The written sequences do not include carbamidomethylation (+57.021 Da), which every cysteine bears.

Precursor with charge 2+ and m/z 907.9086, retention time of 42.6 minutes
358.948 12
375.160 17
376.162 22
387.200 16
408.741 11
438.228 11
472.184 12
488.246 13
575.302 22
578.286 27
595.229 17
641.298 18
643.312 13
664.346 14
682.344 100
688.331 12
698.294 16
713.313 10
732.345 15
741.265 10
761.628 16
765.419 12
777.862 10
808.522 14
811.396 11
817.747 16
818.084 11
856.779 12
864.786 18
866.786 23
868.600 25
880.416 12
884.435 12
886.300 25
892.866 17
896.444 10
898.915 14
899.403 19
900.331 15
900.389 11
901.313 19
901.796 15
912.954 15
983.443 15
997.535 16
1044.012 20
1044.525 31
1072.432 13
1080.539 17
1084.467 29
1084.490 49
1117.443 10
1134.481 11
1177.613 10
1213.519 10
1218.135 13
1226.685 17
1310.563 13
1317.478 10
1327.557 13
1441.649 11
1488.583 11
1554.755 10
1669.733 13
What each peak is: {"y3": 438.228, "y5": 682.344, "y6": 811.396, "y8": 983.443, "y9": 1084.490, "y10": 1213.519, "y11": 1327.557, "b3": 375.160, "b4": 488.246, "b6-H2O": 713.313, "precursor-NH3++": 899.403, "int CLL": 387.200}
Top hit: TCLLNETGDEPFQYK [99%]
Molecular formula: C79H119N19O28S | Monoisotopic mass: 1813.8193 Da | Precursor error: -9.2 ppm | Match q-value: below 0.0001 | Residues the ladder does not order: T1-L3, G8-D9, P11-F12, Q13-K15

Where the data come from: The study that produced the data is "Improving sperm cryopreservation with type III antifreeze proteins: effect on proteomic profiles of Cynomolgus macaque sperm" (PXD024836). The sample: organism: Macaca fascicularis; material: sperm. Digestion enzyme: trypsin. Acquired on timsTOF Pro.